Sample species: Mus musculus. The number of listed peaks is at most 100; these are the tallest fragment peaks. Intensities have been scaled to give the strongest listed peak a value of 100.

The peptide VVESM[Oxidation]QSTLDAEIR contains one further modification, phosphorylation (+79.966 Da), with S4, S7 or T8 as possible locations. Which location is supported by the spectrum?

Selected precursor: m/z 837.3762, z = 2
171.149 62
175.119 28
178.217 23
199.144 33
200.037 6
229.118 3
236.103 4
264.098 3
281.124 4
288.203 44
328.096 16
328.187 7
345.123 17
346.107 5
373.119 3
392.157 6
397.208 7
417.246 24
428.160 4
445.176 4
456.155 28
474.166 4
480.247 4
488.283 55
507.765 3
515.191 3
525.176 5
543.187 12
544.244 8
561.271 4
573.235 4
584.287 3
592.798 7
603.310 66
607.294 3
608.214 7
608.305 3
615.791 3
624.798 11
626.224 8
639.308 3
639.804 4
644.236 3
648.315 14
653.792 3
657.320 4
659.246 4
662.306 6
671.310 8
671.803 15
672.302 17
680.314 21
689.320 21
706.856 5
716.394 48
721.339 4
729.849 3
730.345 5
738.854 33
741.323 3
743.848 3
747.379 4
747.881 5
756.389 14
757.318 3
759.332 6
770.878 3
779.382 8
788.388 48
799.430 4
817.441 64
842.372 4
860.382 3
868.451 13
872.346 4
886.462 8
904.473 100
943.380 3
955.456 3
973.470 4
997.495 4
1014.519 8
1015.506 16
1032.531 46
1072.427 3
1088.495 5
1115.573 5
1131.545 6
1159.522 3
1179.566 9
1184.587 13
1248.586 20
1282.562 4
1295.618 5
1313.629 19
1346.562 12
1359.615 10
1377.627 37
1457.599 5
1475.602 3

Putting the modification on S4 matches y8 at 904.473, y9 at 1032.531 and y10 at 1179.566; putting it on S7 does not. S4 accounts for y7 at 817.441, y8 at 904.473 and y9 at 1032.531, which T8 cannot do. site: S4 | peptide: VVES[Phospho]M[Oxidation]QSTLDAEIR.

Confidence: 0.99
Fragment annotation: 171.15 a2, 175.12 y1, 199.14 b2, 229.12 int(VE), 288.20 y2, 328.19 b3, 397.21 b4-H3PO4, 417.25 y3, 488.28 y4, 507.77 y9-H2O++, 544.24 b5-H3PO4, 603.31 y5, 624.80 y11-H3PO4++, 672.30 b6-H3PO4, 689.32 y12-H3PO4++, 716.39 y6, 738.85 y13-H3PO4++, 759.33 b7-H3PO4, 788.39 parent-H3PO4++, 799.43 y7-H2O, 817.44 y7, 860.38 b8-H3PO4, 886.46 y8-H2O, 904.47 y8, 973.47 b9-H3PO4, 1014.52 y9-H2O, 1015.51 y9-NH3, 1032.53 y9, 1088.50 b10-H3PO4, 1115.57 y10-CH4SO, 1159.52 b11-H3PO4, 1179.57 y10, 1248.59 y11-H3PO4, 1282.56 y11-CH4SO, 1346.56 y11, 1377.63 y12-H3PO4, 1457.60 y12-H2O, 1475.60 y12